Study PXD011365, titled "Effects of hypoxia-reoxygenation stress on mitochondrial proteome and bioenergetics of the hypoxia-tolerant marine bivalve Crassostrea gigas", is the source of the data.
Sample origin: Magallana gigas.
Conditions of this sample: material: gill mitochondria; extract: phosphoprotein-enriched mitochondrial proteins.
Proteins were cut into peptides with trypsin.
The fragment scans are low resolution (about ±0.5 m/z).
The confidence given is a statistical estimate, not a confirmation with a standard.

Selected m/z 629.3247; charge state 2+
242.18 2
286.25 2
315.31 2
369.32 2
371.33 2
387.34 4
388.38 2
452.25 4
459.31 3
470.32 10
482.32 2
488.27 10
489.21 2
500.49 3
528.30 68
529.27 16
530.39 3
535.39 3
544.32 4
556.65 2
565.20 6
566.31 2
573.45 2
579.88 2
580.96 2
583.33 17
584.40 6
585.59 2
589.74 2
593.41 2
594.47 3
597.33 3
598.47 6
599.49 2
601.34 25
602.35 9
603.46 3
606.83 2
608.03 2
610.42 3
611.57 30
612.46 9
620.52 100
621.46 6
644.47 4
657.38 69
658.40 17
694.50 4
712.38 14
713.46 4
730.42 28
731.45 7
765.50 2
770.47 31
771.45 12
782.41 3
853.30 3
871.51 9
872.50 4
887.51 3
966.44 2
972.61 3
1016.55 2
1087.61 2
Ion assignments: 620.52: precursor-H2O^2; 657.38: y5; 528.30: y4; 770.47: y6; 730.42: b7; 601.34: b6; 658.40: y5 iso1; 583.33: b6-H2O; 529.27: y4 iso1; 712.38: b7-H2O; 771.45: y6 iso1; 488.27: b5; 470.32: b5-H2O; 871.51: y7; 602.35: b6 iso1; 731.45: b7 iso1; 584.40: b6-H2O iso1; 544.32: y9^2; 387.34: b4; 872.50: y7 iso1; 713.46: b7-H2O iso1; 972.61: y8; 579.88: y10^2; 1087.61: y9; 369.32: b4-H2O; 489.21: b5 iso1
Candidate peptides: {"VADTTIEPQQR": "near certain"}
PTMs: none | Chemical formula: C52H88N16O20 | Calculated mass: 1256.6361 Da | Error: -1.0 ppm | Intensity explained: 77% | Precursor neutral mass: 1256.635 Da | Stretches of unproven order: P8-R11